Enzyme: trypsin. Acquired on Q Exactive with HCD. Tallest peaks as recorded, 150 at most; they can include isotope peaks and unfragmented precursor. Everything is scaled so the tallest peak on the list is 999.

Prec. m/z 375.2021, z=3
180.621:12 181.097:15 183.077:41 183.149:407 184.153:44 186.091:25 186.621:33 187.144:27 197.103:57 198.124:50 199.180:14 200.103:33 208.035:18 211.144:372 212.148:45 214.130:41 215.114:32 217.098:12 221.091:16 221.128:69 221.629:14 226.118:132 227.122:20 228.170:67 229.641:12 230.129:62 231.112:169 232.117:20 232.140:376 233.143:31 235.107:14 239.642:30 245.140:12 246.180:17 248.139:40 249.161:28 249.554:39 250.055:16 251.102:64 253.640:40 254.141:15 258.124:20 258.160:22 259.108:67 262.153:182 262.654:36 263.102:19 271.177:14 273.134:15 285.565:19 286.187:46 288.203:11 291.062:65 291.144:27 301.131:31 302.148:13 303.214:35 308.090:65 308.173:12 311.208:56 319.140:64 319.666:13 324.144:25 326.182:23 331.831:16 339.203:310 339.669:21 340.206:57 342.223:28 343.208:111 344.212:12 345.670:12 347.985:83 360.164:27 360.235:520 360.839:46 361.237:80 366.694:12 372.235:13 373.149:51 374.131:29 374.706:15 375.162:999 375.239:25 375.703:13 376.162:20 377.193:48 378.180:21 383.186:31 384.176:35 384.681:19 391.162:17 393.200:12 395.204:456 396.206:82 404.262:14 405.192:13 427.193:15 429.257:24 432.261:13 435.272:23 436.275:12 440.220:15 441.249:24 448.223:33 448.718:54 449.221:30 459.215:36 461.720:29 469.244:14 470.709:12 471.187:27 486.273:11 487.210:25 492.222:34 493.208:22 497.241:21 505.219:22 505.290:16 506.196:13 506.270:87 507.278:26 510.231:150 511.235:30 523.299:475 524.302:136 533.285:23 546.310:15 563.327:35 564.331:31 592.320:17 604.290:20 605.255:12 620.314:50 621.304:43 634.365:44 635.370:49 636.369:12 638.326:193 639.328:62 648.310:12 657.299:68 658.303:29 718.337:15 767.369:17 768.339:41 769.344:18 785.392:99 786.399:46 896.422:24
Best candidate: [+26.0157]-LAQFDYGRK (fairly high)
Calculated mass: 1122.5822 Da; Share of listed intensity explained: 44%; Precursor neutral mass: 1122.584 Da; Order not fixed by the main ion series: L1-A2, R8-K9
Marked peaks: y2 at 303.214, y3 at 360.235, y3++ at 180.621, y4 at 523.299, y4++ at 262.153, y5 at 638.326, y5++ at 319.666, y6 at 785.392, y6++ at 393.200, b2 at 211.144, b3 at 339.203, b4 at 486.273, y2-NH3 at 286.187, y3-H2O at 342.223, y3-NH3 at 343.208, y4-H2O at 505.290, y4-NH3 at 506.270, y4-NH3++ at 253.640, y5-H2O at 620.314, y5-NH3 at 621.304, y7-NH3 at 896.422, y7-H2O++ at 448.223, y7-NH3++ at 448.718, b4-NH3 at 469.244, a2 at 183.149, a3 at 311.208, AQ internal at 200.103, GR internal at 214.130, YG internal at 221.091, FD-CO internal at 235.107, FD internal at 263.102, YGR internal at 377.193, QFD internal at 391.162, DYGR internal at 492.222, a2 isotope at 184.153, b2 isotope at 212.148, y4-NH3++ isotope at 254.141, y4++ isotope at 262.654, b3 isotope at 340.206, y3-NH3 isotope at 344.212, y3 isotope at 361.237, y7-NH3++ isotope at 449.221, y4-NH3 isotope at 507.278, y4 isotope at 524.302, y5 isotope at 639.328, y6 isotope at 786.399